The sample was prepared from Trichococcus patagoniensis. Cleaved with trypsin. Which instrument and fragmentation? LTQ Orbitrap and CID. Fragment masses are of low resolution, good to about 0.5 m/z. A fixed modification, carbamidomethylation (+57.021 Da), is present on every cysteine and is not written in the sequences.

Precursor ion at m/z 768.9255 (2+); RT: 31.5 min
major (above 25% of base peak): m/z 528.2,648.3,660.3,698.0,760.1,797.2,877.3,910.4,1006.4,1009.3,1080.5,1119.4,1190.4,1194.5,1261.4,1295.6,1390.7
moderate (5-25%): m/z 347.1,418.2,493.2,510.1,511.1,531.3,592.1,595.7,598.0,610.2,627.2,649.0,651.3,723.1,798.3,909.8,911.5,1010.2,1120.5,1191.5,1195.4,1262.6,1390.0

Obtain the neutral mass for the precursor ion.
The m/z less the proton mass (1.00728), all multiplied by 2, is 1535.836 Da.

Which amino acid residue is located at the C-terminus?
K (lysine).

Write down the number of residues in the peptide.
Peptide length = 15 residues.

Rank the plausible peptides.
AAVTNAVLHEIAAEK
Est. probability: 99%
Other contenders: none

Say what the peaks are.
  347.1 y3
  418.2 y4
  510.1 b6-H2O
  511.1 b6-NH3
  528.2 b6
  531.3 y5
  595.7 b12++
  598.0 y11++
  610.2 b7-NH3
  627.2 b7
  648.3 y12++
  660.3 y6
  698.0 y13++
  760.1 parent-H2O++
  797.2 y7
  798.3 y7 13C
  877.3 b9
  910.4 y8
  911.5 y8 13C
  1006.4 b10
  1009.3 y9
  1010.2 y9 13C
  1080.5 y10
  1119.4 b11
  1120.5 b11 13C
  1190.4 b12
  1191.5 b12 13C
  1194.5 y11
  1195.4 y11 13C
  1261.4 b13
  1295.6 y12
  1390.7 b14